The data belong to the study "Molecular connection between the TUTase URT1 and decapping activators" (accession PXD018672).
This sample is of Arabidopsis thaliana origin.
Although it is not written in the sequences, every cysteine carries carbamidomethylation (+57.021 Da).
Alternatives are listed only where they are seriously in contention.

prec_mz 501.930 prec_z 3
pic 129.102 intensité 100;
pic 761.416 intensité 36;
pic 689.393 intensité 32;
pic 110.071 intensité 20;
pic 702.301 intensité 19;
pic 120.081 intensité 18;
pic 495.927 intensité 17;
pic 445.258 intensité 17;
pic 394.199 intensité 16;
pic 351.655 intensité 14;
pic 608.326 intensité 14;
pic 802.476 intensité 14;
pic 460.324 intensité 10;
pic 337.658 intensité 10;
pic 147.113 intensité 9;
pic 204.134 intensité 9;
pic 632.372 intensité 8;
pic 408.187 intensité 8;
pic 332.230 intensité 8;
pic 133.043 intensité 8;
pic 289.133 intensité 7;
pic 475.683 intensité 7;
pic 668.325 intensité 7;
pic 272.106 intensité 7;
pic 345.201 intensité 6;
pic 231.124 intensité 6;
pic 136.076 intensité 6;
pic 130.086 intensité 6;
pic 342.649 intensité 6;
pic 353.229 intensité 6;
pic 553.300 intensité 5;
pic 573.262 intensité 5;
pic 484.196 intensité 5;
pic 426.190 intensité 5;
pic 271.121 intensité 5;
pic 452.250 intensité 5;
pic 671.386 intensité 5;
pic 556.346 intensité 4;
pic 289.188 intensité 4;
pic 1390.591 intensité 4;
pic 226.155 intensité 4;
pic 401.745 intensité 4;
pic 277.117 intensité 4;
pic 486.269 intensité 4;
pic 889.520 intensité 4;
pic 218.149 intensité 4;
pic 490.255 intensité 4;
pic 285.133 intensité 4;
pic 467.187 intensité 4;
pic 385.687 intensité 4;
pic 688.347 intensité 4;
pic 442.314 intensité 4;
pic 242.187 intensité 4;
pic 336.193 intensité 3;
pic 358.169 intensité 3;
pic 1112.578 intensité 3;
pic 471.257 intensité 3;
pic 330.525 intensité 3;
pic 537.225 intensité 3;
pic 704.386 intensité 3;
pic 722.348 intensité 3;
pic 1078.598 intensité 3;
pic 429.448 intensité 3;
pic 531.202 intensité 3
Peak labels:
mz,ion
147.113,y1
204.134,y2
332.230,y3
460.324,y4
632.372,y6
689.393,y7
345.201,y7++
802.476,y8
401.745,y8++
1078.598,y10
608.326,y11++
289.133,b2
426.190,b3
573.262,b4
702.301,b5
351.655,b5++
129.102,y1-H2O
130.086,y1-NH3
442.314,y4-H2O
671.386,y7-H2O
336.193,y7-H2O++
271.121,b2-H2O
272.106,b2-NH3
342.649,b5-H2O++
133.043,a1
495.927,p-H2O+++
277.117,int FE
285.133,int HF
358.169,int GGDK
110.071,immonium H
120.081,immonium F
Assignment: CKHFEIGGDKKGK (99%)
Molecular formula: C65H106N20O19S
Matched intensity: 65%
Bond coverage: 10 of 12
Measured neutral mass: 1502.768 Da
Residues the ladder does not order: C1-K2, G8-D9